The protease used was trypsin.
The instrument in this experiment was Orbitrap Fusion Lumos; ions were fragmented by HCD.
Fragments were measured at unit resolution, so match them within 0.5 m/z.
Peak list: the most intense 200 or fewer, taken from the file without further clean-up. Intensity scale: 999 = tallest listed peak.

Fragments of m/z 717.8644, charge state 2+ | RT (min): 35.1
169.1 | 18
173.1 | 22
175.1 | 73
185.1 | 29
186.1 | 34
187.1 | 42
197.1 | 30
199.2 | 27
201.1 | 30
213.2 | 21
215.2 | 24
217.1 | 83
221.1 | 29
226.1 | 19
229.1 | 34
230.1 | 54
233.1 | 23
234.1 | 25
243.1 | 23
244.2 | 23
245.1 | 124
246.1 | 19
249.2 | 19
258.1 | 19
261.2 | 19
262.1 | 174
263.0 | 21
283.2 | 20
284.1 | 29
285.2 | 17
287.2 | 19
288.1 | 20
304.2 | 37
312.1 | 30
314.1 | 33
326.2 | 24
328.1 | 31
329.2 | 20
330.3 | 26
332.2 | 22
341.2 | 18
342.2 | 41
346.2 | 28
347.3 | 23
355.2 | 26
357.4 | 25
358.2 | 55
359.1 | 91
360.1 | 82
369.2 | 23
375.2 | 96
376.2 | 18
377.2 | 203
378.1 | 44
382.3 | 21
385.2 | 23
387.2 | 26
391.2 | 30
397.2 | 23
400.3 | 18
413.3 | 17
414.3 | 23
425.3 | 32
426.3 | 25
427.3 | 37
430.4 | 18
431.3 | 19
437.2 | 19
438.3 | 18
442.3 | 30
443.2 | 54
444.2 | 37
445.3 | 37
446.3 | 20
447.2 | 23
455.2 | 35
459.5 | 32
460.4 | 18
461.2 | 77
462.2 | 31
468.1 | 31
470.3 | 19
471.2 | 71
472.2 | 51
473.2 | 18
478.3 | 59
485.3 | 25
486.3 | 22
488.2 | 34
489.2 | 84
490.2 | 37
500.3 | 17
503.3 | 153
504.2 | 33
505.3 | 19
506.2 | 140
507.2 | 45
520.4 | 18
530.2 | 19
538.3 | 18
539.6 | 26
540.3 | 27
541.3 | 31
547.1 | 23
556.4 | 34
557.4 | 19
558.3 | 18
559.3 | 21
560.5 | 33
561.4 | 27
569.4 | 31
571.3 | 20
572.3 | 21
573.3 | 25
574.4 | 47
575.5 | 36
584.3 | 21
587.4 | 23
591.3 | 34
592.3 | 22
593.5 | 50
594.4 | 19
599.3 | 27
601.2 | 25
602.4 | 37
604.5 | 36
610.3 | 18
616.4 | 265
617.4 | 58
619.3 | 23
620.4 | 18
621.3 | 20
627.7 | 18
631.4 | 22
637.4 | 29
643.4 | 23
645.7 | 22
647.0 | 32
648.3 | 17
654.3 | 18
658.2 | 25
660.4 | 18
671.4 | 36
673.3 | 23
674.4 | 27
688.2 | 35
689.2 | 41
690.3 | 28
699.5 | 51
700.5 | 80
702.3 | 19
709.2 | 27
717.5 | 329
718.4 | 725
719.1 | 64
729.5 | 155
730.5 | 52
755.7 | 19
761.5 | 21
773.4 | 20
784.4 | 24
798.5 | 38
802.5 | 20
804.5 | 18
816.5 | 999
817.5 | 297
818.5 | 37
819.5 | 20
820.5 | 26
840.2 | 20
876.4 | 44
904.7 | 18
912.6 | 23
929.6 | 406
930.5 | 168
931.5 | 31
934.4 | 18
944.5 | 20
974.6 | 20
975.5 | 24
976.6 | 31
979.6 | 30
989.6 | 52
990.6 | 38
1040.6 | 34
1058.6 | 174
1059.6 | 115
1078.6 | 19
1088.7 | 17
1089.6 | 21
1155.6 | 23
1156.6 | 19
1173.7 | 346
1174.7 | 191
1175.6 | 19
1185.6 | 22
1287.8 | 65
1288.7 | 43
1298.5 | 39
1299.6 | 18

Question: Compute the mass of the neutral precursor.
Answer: It is 1433.714 Da, since (m/z − 1.00728) × 2 gives that value.

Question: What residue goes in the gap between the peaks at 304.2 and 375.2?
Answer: Gap: 71.0 | Match: alanine (A) | Residue mass: 71.0

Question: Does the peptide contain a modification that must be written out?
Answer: No modification to report.

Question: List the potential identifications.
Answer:
1. FNDEISLLQAER, secure, 99%

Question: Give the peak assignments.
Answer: 175.1 (y1); 245.1 (b2-NH3); 262.1 (b2); 304.2 (y2); 358.2 (y3-NH3); 359.1 (b3-H2O); 375.2 (y3); 376.2 (y3 isotope); 377.2 (b3); 378.1 (b3 isotope); 478.3 (a4); 485.3 (y4-H2O); 488.2 (b4-H2O); 489.2 (b4-NH3); 490.2 (b4-NH3 isotope); 503.3 (y4); 504.2 (y4 isotope); 506.2 (b4); 507.2 (b4 isotope); 591.3 (a5); 599.3 (y5-NH3); 616.4 (y5); 617.4 (y5 isotope); 619.3 (b5); 729.5 (y6); 730.5 (y6 isotope); 798.5 (y7-H2O); 816.5 (y7); 817.5 (y7 isotope); 929.6 (y8); 930.5 (y8 isotope); 1040.6 (y9-H2O); 1058.6 (y9); 1059.6 (y9 isotope); 1173.7 (y10); 1174.7 (y10 isotope); 1287.8 (y11); 1288.7 (y11 isotope)

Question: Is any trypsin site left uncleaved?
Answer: No.